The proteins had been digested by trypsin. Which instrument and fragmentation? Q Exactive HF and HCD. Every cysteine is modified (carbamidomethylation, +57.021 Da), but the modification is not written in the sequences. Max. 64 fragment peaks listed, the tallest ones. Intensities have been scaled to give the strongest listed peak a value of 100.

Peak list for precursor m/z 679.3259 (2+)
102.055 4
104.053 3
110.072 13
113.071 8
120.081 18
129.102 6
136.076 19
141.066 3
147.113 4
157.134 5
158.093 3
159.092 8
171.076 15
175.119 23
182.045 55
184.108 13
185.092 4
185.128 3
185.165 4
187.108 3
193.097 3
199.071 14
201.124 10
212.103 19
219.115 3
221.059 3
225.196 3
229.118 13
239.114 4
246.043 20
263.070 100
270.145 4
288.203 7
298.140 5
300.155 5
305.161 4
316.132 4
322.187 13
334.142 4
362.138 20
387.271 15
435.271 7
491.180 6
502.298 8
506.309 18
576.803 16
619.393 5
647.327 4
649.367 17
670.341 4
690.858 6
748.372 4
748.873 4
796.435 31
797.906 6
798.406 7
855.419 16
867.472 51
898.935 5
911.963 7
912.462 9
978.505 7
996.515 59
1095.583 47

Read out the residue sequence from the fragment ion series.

For the precursor at m/z 679.3259 in charge state 2+, the neutral mass is 1356.637 Da.

y ladder, read from the C-terminal end, beginning with water plus a proton (19.018):
y1 175.119: +156.101 = R
y2 288.203: +113.084 = L/I
y3 387.271: +99.068 = V
y4 502.298: +115.027 = D
y5 649.367: +147.069 = F
y6 796.435: +147.068 = F
y7 867.472: +71.037 = A
y8 996.515: +129.043 = E
y9 1095.583: +99.068 = V
MH+ - last y ion: 262.06 = a gap that may be D + M(+15.99), or M + M (this step gives no order)

b ladder from the N-terminus, baseline proton = 1.007:
b2 263.070: +262.063 = a gap that may be D + M(+15.99), or M + M (this step gives no order)
b3 362.138: +99.068 = V
b4 491.180: +129.042 = E

These steps get as far as [262.063 Da]VEAFFDVLR, leaving the gaps open. Mass does not tell L from I, so L stands for either.

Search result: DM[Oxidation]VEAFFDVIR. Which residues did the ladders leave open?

The gap of 262.063 is DM[Oxidation], calculated 262.062.
The peptide's calculated mass is 1356.638 Da.

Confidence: 99%
Fragment annotation: E immonium = 102.055, M immonium = 104.053, F immonium = 120.081, y1-NH3 = 158.093, y1 = 175.119, b2-CH4SO = 199.071, int VE-CO = 201.124, int AF = 219.115, int VE = 229.118, b2 = 263.070, y2 = 288.203, b3-CH4SO = 298.140, int VEA = 300.155, a3 = 334.142, b3 = 362.138, y3 = 387.271, b4 = 491.180, y4 = 502.298, precursor-CH4SO++ = 647.327, y5 = 649.367, y6 = 796.435, y7 = 867.472, y8-H2O = 978.505, y8 = 996.515, y9 = 1095.583